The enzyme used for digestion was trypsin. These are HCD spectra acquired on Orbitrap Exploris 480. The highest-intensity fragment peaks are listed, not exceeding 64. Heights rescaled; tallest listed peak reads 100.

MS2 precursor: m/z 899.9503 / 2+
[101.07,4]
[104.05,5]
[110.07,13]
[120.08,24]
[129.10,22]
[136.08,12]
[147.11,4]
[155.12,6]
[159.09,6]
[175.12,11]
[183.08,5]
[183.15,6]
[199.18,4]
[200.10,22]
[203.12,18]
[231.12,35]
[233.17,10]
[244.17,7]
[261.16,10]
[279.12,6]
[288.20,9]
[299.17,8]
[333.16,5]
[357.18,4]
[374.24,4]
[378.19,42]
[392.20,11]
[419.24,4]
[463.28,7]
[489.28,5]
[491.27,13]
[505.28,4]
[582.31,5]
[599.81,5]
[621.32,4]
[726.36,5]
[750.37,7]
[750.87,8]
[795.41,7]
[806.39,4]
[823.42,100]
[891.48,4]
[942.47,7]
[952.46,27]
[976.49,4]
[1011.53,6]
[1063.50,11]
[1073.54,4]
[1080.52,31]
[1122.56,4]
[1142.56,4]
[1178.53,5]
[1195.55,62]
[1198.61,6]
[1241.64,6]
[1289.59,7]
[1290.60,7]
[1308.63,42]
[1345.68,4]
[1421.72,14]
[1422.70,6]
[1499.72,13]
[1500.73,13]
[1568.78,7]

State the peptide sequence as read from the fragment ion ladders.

Precursor record: m/z 899.9503 | charge 2+ | neutral mass 1797.886 Da.

With water plus a proton (19.018) as the starting point, the y ladder from the C-terminus reads:
y1 175.12: +156.10 = R
y2 288.20: +113.08 = L/I
y3 419.24: +131.04 = M
y4 582.31: +163.07 = Y
y6 726.36: +144.05 = maybe G + S; order not shown
y7 823.42: +97.06 = P
y8 952.46: +129.04 = E
y9 1080.52: +128.06 = Q
y10 1195.55: +115.03 = D
y11 1308.63: +113.08 = L/I
y12 1421.72: +113.09 = L/I
y13 1568.78: +147.06 = F
Step from the final y ion to the whole peptide (MH+): 230.11 = maybe M + V; order not shown

Series: b; read from: N-terminus; start: a proton (1.007):
b2 231.12: +230.11 = maybe M + V; order not shown
b3 378.19: +147.07 = F
b4 491.27: +113.08 = L/I
b ion 976.49: +485.22 = a gap (residues unknown)
b ion 1073.54: +97.05 = P

The steps fix <230.11>FLLDQEP<144.05>YMLR, where a mass stands for residues that they leave open. L stands for leucine or isoleucine, which have the same mass.

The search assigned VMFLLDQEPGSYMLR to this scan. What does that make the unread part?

230.11: VM, 230.109 by calculation
144.05: GS, 144.053 by calculation
The whole peptide comes to 1797.879 Da, against 1797.886 measured.

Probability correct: 99%
Explained peaks: 101.07: immonium Q | 104.05: immonium M | 120.08: immonium F | 136.08: immonium Y | 175.12: y1 | 203.12: a2 | 231.12: b2 | 233.17: internal-FL-CO | 261.16: internal-FL | 279.12: internal-MF | 288.20: y2 | 357.18: internal-LDQ | 374.24: internal-FLL | 378.19: b3 | 392.20: internal-MFL | 419.24: y3 | 463.28: a4 | 489.28: internal-FLLD | 491.27: b4 | 582.31: y4 | 726.36: y6 | 806.39: y7-NH3 | 823.42: y7 | 952.46: y8 | 976.49: b8 | 1063.50: y9-NH3 | 1073.54: b9 | 1080.52: y9 | 1178.53: y10-NH3 | 1195.55: y10 | 1308.63: y11 | 1421.72: y12 | 1568.78: y13
Likely interfering peptide: AQVPLSEMFGYATDLR [z=2] - 200.10: b2 | 299.17: b3 | 795.41: y7 | 942.47: y8 | 1289.59: y11 | 1499.72: y13